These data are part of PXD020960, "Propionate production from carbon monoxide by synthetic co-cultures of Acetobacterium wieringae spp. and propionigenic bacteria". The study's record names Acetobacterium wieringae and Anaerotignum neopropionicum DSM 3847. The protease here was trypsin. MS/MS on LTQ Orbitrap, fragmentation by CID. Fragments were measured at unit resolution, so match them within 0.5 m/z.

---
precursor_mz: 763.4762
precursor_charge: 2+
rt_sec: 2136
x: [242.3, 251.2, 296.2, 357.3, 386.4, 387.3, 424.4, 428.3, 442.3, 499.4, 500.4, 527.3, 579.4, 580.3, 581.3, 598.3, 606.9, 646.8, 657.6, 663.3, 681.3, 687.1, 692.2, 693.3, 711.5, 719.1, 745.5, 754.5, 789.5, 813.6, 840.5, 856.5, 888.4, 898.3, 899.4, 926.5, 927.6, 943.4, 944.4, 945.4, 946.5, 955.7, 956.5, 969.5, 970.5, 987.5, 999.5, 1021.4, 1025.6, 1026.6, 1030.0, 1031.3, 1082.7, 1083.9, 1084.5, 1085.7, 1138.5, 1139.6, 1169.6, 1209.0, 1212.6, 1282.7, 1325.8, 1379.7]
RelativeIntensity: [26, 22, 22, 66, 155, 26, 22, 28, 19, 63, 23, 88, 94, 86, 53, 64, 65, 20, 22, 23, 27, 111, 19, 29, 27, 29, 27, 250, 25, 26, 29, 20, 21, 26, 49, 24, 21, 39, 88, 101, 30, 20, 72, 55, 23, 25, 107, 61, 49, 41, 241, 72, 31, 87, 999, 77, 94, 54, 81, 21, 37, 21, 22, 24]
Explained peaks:
y3: 357.3
y5: 527.3
y8: 888.4
y9: 987.5
y10: 1084.5
y11: 1212.6
y11++: 606.9
y12: 1325.8
y12++: 663.3
b4: 442.3
b9: 999.5
b11: 1169.6
b13: 1379.7
y7-H2O++: 386.4
y9-H2O: 969.5
b3-H2O: 296.2
a8: 856.5
p-H2O++: 754.5
y10 isotope: 1085.7
Best hit: VTLKPVVFDVAPIK (almost certain, 99%)
Molecular formula: C74H124N16O18
Precursor error: +6.5 ppm
Share of listed intensity explained: 50%
Cleavages seen: 8 of 13
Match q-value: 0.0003
Precursor neutral mass: 1524.938 Da